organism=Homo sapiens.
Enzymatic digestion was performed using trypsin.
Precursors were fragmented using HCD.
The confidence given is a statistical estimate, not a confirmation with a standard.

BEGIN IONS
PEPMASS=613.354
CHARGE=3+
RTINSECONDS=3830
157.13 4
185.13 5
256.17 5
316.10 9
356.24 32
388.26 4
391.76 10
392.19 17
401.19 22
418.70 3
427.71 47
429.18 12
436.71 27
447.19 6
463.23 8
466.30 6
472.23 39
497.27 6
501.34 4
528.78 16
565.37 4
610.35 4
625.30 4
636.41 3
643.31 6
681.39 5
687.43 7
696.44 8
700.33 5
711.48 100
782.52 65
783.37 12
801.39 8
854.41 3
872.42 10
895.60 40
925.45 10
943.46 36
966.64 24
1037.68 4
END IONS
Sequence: EM[Oxidation]GLPVGTAAIAPIIAAVK (confident, 99%)
Calculated monoisotopic mass: 1837.0383 Da
Intensity explained: 70%
Backbone bonds with an ion: 10 of 18
Precursor neutral mass: 1837.040 Da
Explained peaks:
internal AI-CO	157.13
internal AI	185.13
internal AAI	256.17
b3-H2O	316.10
y7^2	356.24
y4	388.26
y8^2	391.76
b4-H2O	429.18
b4	447.19
internal PIIAA	466.30
internal PVGTAA	497.27
y5	501.34
internal PIIAAV	565.37
b6-H2O	625.30
b6	643.31
y15-H2O^2	687.43
y15^2	696.44
b7	700.33
y7	711.48
y8	782.52
b8-H2O	783.37
b8	801.39
b9-H2O	854.41
b9	872.42
y9	895.60
b10-H2O	925.45
b10	943.46
y10	966.64
y11	1037.68